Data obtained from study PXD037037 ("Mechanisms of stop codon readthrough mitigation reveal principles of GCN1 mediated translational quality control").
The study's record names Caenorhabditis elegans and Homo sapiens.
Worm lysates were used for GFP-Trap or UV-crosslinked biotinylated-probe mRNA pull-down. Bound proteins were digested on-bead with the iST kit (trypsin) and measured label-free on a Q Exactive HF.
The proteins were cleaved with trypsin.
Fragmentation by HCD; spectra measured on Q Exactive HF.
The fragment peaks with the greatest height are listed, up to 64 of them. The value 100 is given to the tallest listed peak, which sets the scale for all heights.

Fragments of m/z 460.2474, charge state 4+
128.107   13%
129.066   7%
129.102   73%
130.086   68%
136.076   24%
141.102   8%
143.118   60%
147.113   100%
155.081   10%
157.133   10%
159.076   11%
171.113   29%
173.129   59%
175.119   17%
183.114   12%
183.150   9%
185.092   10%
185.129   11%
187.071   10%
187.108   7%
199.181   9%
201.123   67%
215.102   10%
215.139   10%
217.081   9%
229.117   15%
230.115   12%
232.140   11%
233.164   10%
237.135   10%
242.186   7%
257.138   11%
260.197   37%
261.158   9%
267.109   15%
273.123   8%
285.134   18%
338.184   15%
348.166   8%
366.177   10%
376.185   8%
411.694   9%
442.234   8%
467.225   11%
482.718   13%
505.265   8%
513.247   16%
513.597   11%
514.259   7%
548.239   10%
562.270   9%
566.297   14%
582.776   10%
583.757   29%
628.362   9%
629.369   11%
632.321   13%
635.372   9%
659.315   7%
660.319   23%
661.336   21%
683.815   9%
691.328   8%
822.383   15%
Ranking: {"VTVHEVFQADHMAILK": 0.90}
Mods: none
Chemical formula: C83H132N22O23S
Theoretical neutral mass: 1836.9556 Da
Precursor error: +2.6 ppm
Intensity explained: 46%
Protein: PhosphoLipase A2 Group (plag-15, Q21515)
Residues: 386-401
Species: Caenorhabditis elegans
Residues whose order the peaks leave open: V1-T2, H4-E5, V6-I14
Assignments: 129.102 is y1-H2O, 130.086 is y1-NH3, 147.113 is y1, 173.129 is a2, 183.114 is b2-H2O, 201.123 is b2, 242.186 is y2-H2O, 260.197 is y2, 338.184 is int TVH, 348.166 is int VHE-H2O, 366.177 is int VHE, 376.185 is int EVF, 467.225 is int TVHE, 505.265 is y9-NH3++, 513.247 is int HEVF, 513.597 is y13+++, 566.297 is b5